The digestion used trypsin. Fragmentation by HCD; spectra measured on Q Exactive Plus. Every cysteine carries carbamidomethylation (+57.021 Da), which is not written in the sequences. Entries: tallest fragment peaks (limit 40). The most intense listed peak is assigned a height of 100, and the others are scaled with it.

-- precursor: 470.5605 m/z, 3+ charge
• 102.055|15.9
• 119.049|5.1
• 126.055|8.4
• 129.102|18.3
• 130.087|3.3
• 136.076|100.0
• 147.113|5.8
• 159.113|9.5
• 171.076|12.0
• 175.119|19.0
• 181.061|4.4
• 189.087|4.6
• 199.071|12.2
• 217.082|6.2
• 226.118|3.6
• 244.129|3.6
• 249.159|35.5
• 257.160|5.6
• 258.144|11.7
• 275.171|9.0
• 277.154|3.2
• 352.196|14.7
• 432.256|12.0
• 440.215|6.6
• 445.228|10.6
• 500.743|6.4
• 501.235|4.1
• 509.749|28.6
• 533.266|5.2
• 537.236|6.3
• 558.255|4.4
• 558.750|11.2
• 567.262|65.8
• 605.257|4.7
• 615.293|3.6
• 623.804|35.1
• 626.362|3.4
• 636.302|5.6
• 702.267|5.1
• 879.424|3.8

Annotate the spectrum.
175.119 (y(1) +R) | 432.256 (y(3) +KE) | 352.196 (y(5)++ +RD) | 445.228 (y(7)++ +AD) | 509.749 (y(8)++ +E) | 567.262 (y(9)++ +D) | 623.804 (y(10)++ +L) | 277.154 (b(2) +YL) | 500.743 (y(8)-H2O++) | 501.235 (y(8)-NH3++) | 558.255 (y(9)-H2O++) | 558.750 (y(9)-NH3++) | 615.293 (y(10)-NH3++) | 249.159 (a(2)) | 244.129 (int DK) | 258.144 (int KE) | 102.055 (imm. E) | 136.076 (imm. Y)

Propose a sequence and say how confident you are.
YLDEADRDKER, probability 0.99

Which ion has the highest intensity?
The peak at m/z 136.076 belongs to imm. Y, i.e. the immonium ion of tyrosine.

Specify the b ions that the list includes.
b2.

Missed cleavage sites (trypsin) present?
The sequence shows 2: after R7 and K9.

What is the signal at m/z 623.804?
The ion y(10)++ accounts for m/z 623.804: the last 10 residues (LDEADRDKER), charge 2+.